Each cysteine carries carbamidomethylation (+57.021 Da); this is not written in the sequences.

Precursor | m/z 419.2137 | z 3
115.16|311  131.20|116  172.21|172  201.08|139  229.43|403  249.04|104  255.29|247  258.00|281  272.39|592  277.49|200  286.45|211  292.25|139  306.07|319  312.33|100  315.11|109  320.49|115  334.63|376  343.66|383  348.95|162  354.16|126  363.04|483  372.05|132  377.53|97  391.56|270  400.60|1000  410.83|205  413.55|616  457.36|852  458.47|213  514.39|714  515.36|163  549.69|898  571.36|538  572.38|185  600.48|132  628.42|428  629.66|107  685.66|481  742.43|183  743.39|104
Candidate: LLGSPGSEDGAPR (confidence 90%)
Precursor mass error: -0.9 ppm
Share of listed intensity explained: 29%
Backbone bonds with an ion: 3 of 12
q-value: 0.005
Species: Mus musculus
Precursor neutral mass: 1254.619 Da
Marked peaks: y2 at 272.39, y3 at 343.66, y4 at 400.60, y4++ at 201.08, b10++ at 457.36, parent-H2O+++ at 413.55

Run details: The sample material stems from Mus musculus. The sample: material: retina; genotype: RhoP23H/WT heterozygous; health: retinitis pigmentosa model (autosomal dominant). Enzyme used for proteolysis: trypsin. Instrument: Orbitrap Fusion Lumos (fragmentation by HCD). Expect fragment mass errors of up to 0.5 m/z.